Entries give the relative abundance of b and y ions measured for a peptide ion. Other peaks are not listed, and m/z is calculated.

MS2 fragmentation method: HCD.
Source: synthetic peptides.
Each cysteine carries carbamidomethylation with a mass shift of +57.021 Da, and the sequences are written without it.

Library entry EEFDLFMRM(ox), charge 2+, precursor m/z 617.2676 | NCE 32
166.053[10] (y1)
259.092[38] (b2)
300.635[1] (y4^2)
322.154[21] (y2)
357.177[2] (y5^2)
406.161[2] (b3)
453.195[50] (y3)
488.225[1] (y7^2)
521.188[4] (b4)
600.263[100] (y4)
634.272[2] (b5)
713.347[51] (y5)
828.374[61] (y6)
975.443[46] (y7)
1068.482[2] (b8)
1104.485[2] (y8)

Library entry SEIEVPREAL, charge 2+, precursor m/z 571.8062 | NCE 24
132.102[2] (y1)
217.082[51] (b2)
330.166[20] (b3)
459.209[30] (b4)
463.769[32] (y8^2)
488.283[2] (y4)
506.259[4] (b9^2)
558.277[16] (b5)
585.336[100] (y5)
684.404[38] (y6)
813.446[56] (y7)
926.531[32] (y8)
940.473[1] (b8)
1011.511[3] (b9)

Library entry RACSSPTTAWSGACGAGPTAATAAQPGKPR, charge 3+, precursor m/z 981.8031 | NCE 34
272.172[35] (y2)
466.716[13] (b9^2)
554.341[100] (y5)
559.756[16] (b10^2)
562.240[21] (b5)
633.352[27] (y13^2)
661.862[16] (y14^2)
682.399[18] (y6)
753.437[33] (y7)
824.474[38] (y8)
861.388[21] (b8)
925.521[63] (y9)
932.425[91] (b9)
996.559[76] (y10)
1067.596[26] (y11)
1118.505[45] (b10)
1205.537[27] (b11)
1262.558[17] (b12)
1265.696[54] (y13)
1322.718[64] (y14)
1333.595[31] (b13)
1450.776[28] (y16)
1493.626[15] (b14)
1550.647[14] (b15)
1621.685[31] (b16)
1678.706[15] (b17)

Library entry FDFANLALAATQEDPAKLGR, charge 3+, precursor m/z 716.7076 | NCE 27
175.119[2] (y1)
232.140[7] (y2)
263.103[38] (b2)
321.208[4] (y6^2)
345.224[7] (y3)
378.722[1] (y7^2)
410.171[22] (b3)
473.319[2] (y4)
481.208[7] (b4)
507.272[2] (y9^2)
557.796[12] (y10^2)
593.315[22] (y11^2)
595.251[5] (b5)
628.833[37] (y12^2)
641.409[33] (y6)
685.375[51] (y13^2)
708.335[9] (b6)
720.894[100] (y14^2)
756.436[9] (y7)
777.436[33] (y15^2)
779.372[2] (b7)
834.457[53] (y16^2)
869.976[41] (y17^2)
885.479[9] (y8)
892.456[1] (b8)
943.510[38] (y18^2)
1001.024[16] (y19^2)
1013.537[8] (y9)
1114.585[11] (y10)
1185.622[11] (y11)
1256.659[9] (y12)
1369.743[4] (y13)
1440.781[2] (y14)

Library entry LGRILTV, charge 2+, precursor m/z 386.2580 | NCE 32
118.086[100] (y1)
171.113[3] (b2)
219.134[30] (y2)
220.653[1] (b4^2)
327.214[41] (b3)
440.298[31] (b4)
553.382[47] (b5)
601.403[3] (y5)
654.430[100] (b6)
658.425[34] (y6)

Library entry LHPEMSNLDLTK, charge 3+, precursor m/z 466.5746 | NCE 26
147.113[20] (y1)
181.126[1] (y3^2)
238.639[1] (y4^2)
239.126[2] (b4^2)
248.160[33] (y2)
251.150[68] (b2)
295.181[11] (y5^2)
304.647[3] (b5^2)
348.163[8] (b6^2)
348.203[2] (b3)
352.203[2] (y6^2)
361.245[43] (y3)
395.719[2] (y7^2)
405.184[4] (b7^2)
461.239[4] (y8^2)
461.726[3] (b8^2)
476.271[100] (y4)
477.246[65] (b4)
574.287[9] (y10^2)
589.356[55] (y5)
608.286[46] (b5)
626.306[1] (b11^2)
695.318[17] (b6)
703.398[41] (y6)
790.430[27] (y7)
809.361[43] (b7)
921.471[3] (y8)
922.445[2] (b8)
1037.472[2] (b9)
1050.514[1] (y9)

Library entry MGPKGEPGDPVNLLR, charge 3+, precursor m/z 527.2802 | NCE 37
175.119[18] (y1)
189.069[5] (b2)
286.122[3] (b3)
288.203[8] (y2)
349.171[2] (b7^2)
356.229[31] (y6^2)
401.287[10] (y3)
414.217[4] (b4)
435.195[3] (b9^2)
471.238[3] (b5)
483.721[1] (b10^2)
515.330[100] (y4)
600.281[40] (b6)
614.398[46] (y5)
711.451[85] (y6)
754.355[13] (b8)
826.478[4] (y7)
869.382[41] (b9)
883.500[4] (y8)
980.552[3] (y9)

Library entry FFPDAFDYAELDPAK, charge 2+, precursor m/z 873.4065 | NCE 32
147.113[18] (y1)
218.150[8] (y2)
295.144[16] (b2)
315.203[100] (y3)
430.230[16] (y4)
543.314[12] (y5)
578.261[3] (b5)
672.356[13] (y6)
725.329[1] (b6)
726.338[45] (y13^2)
743.393[24] (y7)
799.872[4] (y14^2)
906.457[31] (y8)
1021.484[36] (y9)
1168.552[28] (y10)
1239.589[26] (y11)
1354.616[20] (y12)
1451.669[31] (y13)

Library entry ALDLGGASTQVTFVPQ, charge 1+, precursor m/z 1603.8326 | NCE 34
147.076[8] (y1)
185.128[10] (b2)
244.129[47] (y2)
300.155[59] (b3)
413.239[12] (b4)
470.261[18] (b5)
527.282[37] (b6)
598.320[100] (b7)
685.352[40] (b8)
786.399[16] (b9)
914.458[35] (b10)
1013.526[22] (b11)
1114.574[17] (b12)
1261.642[8] (b13)

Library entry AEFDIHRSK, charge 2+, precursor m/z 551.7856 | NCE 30
147.113[4] (y1)
201.087[60] (b2)
234.145[9] (y2)
264.156[2] (y4^2)
320.698[15] (y5^2)
348.155[6] (b3)
378.212[11] (y6^2)
390.246[25] (y3)
435.217[4] (b7^2)
451.746[100] (y7^2)
463.182[25] (b4)
478.733[4] (b8^2)
516.267[23] (y8^2)
527.305[60] (y4)
576.266[4] (b5)
640.389[42] (y5)
713.325[6] (b6)
755.416[42] (y6)
869.426[6] (b7)
902.484[47] (y7)
956.458[2] (b8)

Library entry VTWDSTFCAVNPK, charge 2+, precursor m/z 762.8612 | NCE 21
201.123[28] (b2)
244.166[51] (y2)
358.208[64] (y3)
387.203[3] (b3)
457.277[9] (y4)
502.230[22] (b4)
512.250[1] (y9^2)
528.314[13] (y5)
589.262[7] (b5)
662.803[100] (y11^2)
688.345[32] (y6)
690.309[5] (b6)
713.327[18] (y12^2)
835.413[32] (y7)
837.378[4] (b7)
936.461[23] (y8)
997.408[2] (b8)
1023.493[34] (y9)
1068.446[6] (b9)
1138.520[35] (y10)
1167.514[13] (b10)
1281.557[10] (b11)
1324.599[22] (y11)
1425.647[2] (y12)

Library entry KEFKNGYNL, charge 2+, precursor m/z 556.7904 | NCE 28
132.102[27] (y1)
246.145[48] (y2)
258.145[13] (b2)
405.213[27] (b3)
409.208[4] (y3)
434.222[6] (b7^2)
466.230[1] (y4)
491.243[43] (b8^2)
533.308[19] (b4)
580.273[10] (y5)
647.351[7] (b5)
704.373[8] (b6)
708.367[24] (y6)
855.436[93] (y7)
867.436[60] (b7)
981.479[14] (b8)
984.479[100] (y8)

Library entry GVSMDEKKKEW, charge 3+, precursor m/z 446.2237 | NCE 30
157.097[9] (b2)
205.097[6] (y1)
359.716[2] (y5^2)
424.237[4] (y6^2)
462.235[3] (y3)
481.751[10] (y7^2)
547.271[10] (y8^2)
590.330[4] (y4)
590.787[100] (y9^2)
718.425[3] (y5)
847.467[4] (y6)
962.494[7] (y7)